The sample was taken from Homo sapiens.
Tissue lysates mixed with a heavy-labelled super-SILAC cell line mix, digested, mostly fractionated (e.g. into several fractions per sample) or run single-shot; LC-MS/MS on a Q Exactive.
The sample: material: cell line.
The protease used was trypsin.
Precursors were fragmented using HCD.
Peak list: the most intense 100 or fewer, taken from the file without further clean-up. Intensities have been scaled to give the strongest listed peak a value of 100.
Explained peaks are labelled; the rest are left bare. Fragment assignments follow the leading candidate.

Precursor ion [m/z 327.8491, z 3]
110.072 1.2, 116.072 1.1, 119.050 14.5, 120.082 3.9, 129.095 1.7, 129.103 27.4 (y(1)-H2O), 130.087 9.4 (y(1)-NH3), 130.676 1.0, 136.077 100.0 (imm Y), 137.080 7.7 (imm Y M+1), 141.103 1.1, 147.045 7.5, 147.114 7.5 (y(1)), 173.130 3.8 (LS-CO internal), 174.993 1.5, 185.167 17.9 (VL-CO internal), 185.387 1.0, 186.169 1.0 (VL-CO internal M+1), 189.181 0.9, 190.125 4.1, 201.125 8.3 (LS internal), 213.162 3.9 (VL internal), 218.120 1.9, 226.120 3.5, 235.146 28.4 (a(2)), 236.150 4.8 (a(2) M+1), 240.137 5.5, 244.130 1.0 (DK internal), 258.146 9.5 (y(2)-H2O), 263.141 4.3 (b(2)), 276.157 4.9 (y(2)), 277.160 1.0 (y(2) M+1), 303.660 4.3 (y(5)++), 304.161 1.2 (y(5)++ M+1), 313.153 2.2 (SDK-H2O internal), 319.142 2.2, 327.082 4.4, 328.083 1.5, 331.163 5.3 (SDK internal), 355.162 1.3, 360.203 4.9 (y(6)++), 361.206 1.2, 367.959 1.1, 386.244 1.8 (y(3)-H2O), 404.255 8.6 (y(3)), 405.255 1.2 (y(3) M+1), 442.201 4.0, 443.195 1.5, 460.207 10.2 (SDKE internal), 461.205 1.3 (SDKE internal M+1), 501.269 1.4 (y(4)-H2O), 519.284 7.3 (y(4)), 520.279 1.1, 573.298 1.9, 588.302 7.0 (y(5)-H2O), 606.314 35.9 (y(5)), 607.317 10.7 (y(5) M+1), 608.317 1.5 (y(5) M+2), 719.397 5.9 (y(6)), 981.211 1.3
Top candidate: YVLSDKEK (prob. 99%)
Elemental formula: C44H72N10O15
Explained intensity: 83%
Cleavages seen: 6 of 7
Order not shown by the fragments: Y1-V2